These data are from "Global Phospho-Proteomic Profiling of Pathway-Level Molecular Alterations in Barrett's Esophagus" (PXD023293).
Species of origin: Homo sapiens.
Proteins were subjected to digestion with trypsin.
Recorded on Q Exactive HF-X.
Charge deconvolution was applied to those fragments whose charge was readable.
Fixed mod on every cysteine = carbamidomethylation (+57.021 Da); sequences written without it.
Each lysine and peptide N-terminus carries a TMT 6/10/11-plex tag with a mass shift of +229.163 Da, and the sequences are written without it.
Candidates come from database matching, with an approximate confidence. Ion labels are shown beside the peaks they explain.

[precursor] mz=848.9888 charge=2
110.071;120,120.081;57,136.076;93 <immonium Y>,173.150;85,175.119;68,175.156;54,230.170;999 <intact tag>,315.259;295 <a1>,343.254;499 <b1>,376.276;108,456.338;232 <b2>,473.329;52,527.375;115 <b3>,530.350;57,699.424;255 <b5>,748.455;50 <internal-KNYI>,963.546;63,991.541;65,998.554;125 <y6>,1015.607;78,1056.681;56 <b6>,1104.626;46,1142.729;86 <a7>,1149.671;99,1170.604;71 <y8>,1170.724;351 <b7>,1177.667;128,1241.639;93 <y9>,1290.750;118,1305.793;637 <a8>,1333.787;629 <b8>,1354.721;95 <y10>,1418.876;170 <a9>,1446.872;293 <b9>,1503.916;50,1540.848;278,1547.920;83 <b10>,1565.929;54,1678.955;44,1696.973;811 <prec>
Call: ILAGDKNYITM, very high
Molecular formula: C71[13C]8H131N15[15N]2O21S
Calculated mass: 1695.9635 Da
Precursor mass error: -0.3 ppm
Explained intensity: 79%
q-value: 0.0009
Order not fixed by the main ion series: G4-D5